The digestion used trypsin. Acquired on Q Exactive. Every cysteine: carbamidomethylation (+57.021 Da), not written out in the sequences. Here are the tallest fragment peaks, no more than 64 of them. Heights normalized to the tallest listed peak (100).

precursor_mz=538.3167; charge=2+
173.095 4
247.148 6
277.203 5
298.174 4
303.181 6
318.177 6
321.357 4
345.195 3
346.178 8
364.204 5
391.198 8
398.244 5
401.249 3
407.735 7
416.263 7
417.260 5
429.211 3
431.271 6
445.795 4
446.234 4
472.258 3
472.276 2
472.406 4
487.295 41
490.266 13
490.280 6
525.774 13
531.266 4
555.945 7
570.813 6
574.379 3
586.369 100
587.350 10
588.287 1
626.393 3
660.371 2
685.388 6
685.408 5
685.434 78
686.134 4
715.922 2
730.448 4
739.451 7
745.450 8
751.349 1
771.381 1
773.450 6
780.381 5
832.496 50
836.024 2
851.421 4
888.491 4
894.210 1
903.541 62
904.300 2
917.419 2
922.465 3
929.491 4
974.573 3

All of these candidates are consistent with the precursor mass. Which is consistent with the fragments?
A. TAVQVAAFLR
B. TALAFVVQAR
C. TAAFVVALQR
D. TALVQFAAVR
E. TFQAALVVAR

Best fit: C
Matched fragment ions of the b and y series: 3 for A, 3 for B, 13 for C, 5 for D and 1 for E.

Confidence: 0.99
Explained peaks: 303.181 (y2), 416.263 (y3), 487.295 (y4), 586.369 (y5), 685.434 (y6), 832.496 (y7), 903.541 (y8), 974.573 (y9), 173.095 (b2), 391.198 (b4), 490.266 (b5), 660.371 (b7), 773.450 (b8), 472.258 (b5-H2O)